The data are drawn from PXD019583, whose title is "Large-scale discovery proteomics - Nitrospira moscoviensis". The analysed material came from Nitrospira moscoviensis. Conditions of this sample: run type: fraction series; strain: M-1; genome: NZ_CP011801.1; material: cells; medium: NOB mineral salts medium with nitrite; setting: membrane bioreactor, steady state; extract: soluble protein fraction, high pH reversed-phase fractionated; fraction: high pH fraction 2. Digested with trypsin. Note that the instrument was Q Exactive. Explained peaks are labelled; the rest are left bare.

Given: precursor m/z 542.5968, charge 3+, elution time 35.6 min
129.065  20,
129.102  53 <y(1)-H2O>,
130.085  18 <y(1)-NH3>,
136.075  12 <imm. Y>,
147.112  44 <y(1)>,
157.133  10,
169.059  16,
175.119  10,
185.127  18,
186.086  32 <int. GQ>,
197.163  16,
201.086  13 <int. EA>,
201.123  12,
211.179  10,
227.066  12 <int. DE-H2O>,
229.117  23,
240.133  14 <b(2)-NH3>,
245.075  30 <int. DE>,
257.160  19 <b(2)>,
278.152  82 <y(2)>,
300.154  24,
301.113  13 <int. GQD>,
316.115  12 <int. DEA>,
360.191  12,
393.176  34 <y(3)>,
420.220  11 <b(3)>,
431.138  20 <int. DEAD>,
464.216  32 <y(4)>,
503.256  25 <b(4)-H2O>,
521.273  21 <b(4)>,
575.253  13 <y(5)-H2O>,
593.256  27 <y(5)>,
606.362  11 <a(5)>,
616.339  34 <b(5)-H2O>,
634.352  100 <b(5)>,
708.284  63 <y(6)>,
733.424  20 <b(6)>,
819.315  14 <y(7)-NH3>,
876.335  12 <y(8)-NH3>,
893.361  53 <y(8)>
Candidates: {"KQYTLVGQDEADMK": "confident, 99%"}
Modifications: none; Precursor mass error: -5.0 ppm; Explained intensity: 83%; Backbone bonds with an ion: 11 of 13; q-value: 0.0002; Species: Nitrospira moscoviensis; Neutral mass: 1624.769 Da